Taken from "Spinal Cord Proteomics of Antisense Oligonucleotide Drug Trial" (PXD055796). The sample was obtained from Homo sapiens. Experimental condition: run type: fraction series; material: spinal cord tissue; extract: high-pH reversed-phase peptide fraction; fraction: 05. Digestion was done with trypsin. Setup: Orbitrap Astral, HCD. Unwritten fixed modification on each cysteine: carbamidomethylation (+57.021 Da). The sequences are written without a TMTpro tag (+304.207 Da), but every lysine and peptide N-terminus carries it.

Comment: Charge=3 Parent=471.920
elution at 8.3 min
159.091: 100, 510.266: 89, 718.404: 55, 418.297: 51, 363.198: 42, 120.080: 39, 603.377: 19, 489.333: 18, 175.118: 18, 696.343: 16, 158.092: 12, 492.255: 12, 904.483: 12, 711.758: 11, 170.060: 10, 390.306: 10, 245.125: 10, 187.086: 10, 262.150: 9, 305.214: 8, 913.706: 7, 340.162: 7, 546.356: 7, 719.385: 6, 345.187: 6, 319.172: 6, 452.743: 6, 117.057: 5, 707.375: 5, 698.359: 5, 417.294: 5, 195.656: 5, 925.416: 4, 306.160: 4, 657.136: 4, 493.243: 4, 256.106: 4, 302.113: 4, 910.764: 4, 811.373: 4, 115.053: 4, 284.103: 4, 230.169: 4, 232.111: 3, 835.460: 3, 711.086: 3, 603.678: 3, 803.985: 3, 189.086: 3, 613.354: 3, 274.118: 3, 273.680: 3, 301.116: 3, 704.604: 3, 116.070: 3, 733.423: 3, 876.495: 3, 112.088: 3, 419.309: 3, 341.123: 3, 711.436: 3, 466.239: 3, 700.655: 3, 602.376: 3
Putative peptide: LAGGDWFTSR, probability 99%
Monoisotopic mass: 1412.7373 Da; Matched intensity: 79%; Cleavages seen: 9 of 9; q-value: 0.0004; Neutral mass: 1412.738 Da; Residues the ladder does not order: none
Annotation: 159.091 -> Imm-W | 510.266 -> y4 | 718.404 -> b5 | 418.297 -> b1 | 363.198 -> y3 | 120.080 -> Imm-F | 603.377 -> b4 | 489.333 -> b2 | 175.118 -> y1 | 696.343 -> y5 | 158.092 -> y1-NH3 | 492.255 -> y4-H2O | 904.483 -> b6 | 390.306 -> a1 | 245.125 -> y2-NH3 | 262.150 -> y2 | 305.214 -> whole tag | 340.162 -> y5-NH3++ | 546.356 -> b3 | 345.187 -> y3-H2O | 707.375 -> prec++ | 925.416 -> y8 | 493.243 -> y4-NH3 | 302.113 -> internal DW | 811.373 -> y6 | 189.086 -> internal TS | 274.118 -> internal DW-CO | 301.116 -> internal AGGD | 112.088 -> Imm-R-NH3 | 466.239 -> prec-NH3+++